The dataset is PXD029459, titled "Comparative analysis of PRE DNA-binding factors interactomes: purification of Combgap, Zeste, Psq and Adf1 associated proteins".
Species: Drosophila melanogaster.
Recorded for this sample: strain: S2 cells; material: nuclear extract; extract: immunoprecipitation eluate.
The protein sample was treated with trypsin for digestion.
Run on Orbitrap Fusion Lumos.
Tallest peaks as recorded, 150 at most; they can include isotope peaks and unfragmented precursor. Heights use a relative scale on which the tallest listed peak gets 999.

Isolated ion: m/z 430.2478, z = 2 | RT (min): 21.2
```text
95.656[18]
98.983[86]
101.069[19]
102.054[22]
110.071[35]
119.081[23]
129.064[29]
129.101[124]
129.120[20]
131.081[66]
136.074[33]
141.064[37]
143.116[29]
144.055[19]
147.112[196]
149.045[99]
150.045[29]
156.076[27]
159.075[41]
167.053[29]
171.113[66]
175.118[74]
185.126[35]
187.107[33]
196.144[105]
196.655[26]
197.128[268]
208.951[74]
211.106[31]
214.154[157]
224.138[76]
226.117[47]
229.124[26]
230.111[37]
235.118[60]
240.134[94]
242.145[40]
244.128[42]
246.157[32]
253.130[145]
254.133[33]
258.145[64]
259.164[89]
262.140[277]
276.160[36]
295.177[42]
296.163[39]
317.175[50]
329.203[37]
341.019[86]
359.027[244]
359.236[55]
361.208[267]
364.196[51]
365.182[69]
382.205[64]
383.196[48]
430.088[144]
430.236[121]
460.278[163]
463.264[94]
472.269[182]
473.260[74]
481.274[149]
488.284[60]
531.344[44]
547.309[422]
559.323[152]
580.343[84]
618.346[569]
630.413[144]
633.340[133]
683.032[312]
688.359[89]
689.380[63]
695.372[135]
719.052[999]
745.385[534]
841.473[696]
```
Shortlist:
* QLASVVDK [99%]
Mods: none | Molecular formula: C37H66N10O13 | Theoretical neutral mass: 858.4811 Da | Backbone bonds with an ion: 6 of 7 | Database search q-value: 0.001 | Stretches of unproven order: Q1-L2
Peaks accounted for: 129.101 = y1-H2O, 147.112 = y1, 214.154 = a2, 224.138 = b2-H2O, 240.134 = int ASV-H2O, 244.128 = y2-H2O, 258.145 = int ASV, 262.140 = y2, 295.177 = b3-H2O, 296.163 = b3-NH3, 361.208 = y3, 382.205 = b4-H2O, 383.196 = b4-NH3, 460.278 = y4, 481.274 = b5-H2O, 547.309 = y5, 580.343 = b6-H2O, 618.346 = y6, 695.372 = b7-H2O
Apparently also in the isolation window: LGEAEIAR, charge 2, m/z 429.74; its peaks: 171.113 = b2, 175.118 = y1, 246.157 = y2, 488.284 = y4, 559.323 = y5, 688.359 = y6, 745.385 = y7